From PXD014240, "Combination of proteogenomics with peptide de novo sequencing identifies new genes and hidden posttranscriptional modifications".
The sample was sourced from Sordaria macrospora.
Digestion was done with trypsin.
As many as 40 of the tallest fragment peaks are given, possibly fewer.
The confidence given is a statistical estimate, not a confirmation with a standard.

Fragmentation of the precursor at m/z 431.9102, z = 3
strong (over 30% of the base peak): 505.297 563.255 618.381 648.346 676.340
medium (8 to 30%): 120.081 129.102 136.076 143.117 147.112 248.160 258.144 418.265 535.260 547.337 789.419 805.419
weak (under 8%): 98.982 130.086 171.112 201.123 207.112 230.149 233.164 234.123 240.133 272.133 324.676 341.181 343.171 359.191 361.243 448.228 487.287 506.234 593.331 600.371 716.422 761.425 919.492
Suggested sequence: DRAYGLLSGLTK
Confidence in the match: 99%
Mods: none; Chemical formula: C57H96N16O18; Calculated monoisotopic mass: 1292.7089 Da; Precursor error: -0.1 ppm; Share of listed intensity explained: 87%; Backbone bonds with an ion: 10 of 11; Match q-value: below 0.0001; Protein: Filamentation protein (SMACR_00146, A0A8S8ZG80); Residues: 1114-1125
Assigned peaks: 129.102 [y(1)-H2O], 130.086 [y(1)-NH3], 136.076 [Imm-Y], 143.117 [GL-CO internal], 147.112 [y(1)], 171.112 [GL internal], 201.123 [y(4)-NH3²⁺], 230.149 [y(2)-H2O], 240.133 [LSG-H2O internal], 248.160 [y(2)], 258.144 [LSG internal], 272.133 [b(2)], 343.171 [b(3)], 359.191 [SGLT internal], 361.243 [y(3)], 418.265 [y(4)], 448.228 [RAYG internal], 487.287 [y(5)-H2O], 505.297 [y(5)], 506.234 [b(4)], 535.260 [a(5)], 563.255 [b(5)], 600.371 [y(6)-H2O], 618.381 [y(6)], 648.346 [a(6)], 676.340 [b(6)], 761.425 [a(7)], 789.419 [b(7)]